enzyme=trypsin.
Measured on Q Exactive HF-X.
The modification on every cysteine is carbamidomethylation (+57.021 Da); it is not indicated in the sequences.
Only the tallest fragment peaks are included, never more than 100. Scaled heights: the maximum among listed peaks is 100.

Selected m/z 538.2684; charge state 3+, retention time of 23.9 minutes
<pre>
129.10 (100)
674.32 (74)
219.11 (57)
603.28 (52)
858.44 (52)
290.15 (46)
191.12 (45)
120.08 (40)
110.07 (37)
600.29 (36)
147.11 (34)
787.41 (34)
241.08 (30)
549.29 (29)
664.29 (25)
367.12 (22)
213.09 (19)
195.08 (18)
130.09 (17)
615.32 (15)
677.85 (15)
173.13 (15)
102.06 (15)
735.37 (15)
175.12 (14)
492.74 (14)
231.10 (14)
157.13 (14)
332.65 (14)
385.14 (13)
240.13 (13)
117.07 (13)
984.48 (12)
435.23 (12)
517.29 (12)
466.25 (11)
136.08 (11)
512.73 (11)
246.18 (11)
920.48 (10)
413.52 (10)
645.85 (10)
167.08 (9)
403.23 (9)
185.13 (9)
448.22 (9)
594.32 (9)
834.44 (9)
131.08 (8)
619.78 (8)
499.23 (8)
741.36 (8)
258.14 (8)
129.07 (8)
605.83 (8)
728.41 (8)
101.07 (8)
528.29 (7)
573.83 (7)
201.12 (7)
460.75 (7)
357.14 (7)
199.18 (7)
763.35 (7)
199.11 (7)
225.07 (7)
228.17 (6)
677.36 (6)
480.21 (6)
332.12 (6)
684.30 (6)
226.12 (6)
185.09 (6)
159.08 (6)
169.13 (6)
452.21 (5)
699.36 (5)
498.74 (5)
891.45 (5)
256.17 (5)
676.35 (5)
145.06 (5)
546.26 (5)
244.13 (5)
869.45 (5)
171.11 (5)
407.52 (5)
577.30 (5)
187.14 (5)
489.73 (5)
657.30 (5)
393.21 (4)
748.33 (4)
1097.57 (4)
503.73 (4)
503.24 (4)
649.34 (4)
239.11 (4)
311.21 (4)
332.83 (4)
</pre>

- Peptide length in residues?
  The peptide is 14 residues long.

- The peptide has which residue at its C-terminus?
  K = lysine.

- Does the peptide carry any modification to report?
  Yes. On the peptide: oxidation on M9.

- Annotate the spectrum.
  y1: 147.11
y2: 246.18
y5: 594.32
y6: 741.36
y7: 869.45
y7^2+: 435.23
y8: 984.48
y8^2+: 492.74
y9: 1097.57
y9^2+: 549.29
y10^2+: 605.83
y11^2+: 649.34
y12^2+: 677.85
b12^2+: 684.30
y1-18: 129.10
y1-17: 130.09
y2-18: 228.17
y5-17: 577.30
y6-64: 677.36
y7-64^2+: 403.23
y8-64: 920.48
y8-64^2+: 460.75
y9-64^2+: 517.29
y10-64^2+: 573.83
y12-64^2+: 645.85
b2-18: 241.08
b4-18: 385.14
a1: 102.06
a2: 231.10
immonium Q: 101.07
immonium Y: 136.08

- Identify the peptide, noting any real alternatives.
  1) EEGSLLDKM[Oxidation]QGYVK [confident, 99%]

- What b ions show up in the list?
  b12.

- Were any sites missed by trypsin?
  1 found, after K8.